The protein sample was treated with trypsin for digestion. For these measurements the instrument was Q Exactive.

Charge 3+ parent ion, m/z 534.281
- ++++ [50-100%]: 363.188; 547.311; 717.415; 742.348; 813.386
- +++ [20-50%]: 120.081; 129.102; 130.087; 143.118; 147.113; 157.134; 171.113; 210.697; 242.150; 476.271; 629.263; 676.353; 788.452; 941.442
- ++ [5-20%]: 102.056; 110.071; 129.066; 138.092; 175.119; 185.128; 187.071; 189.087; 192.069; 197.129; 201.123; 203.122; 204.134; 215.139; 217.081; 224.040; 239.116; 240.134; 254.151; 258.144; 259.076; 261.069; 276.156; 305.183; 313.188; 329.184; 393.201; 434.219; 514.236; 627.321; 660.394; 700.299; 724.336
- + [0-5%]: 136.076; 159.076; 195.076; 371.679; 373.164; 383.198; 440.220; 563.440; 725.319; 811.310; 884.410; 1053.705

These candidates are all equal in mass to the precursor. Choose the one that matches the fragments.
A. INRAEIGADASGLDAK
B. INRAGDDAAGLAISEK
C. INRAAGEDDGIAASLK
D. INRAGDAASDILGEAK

Chosen: B (INRAGDDAAGLAISEK).

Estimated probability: 99%
Peak assignments:
102.056,imm(E)
129.066,internal AG
129.102,y1-H2O
130.087,y1-NH3
143.118,internal GL-CO
147.113,y1
157.134,internal LA-CO
159.076,internal DA-CO
171.113,internal GL
185.128,internal LA
187.071,internal DA
189.087,internal SE-CO
201.123,internal IS
217.081,internal SE
242.150,internal AGL
258.144,y2-H2O
276.156,y2
313.188,internal AAGL
363.188,y3
371.679,b7^2+
476.271,y4
547.311,y5
627.321,b6
660.394,y6
717.415,y7
724.336,b7-H2O
725.319,b7-NH3
742.348,b7
788.452,y8
813.386,b8
941.442,b10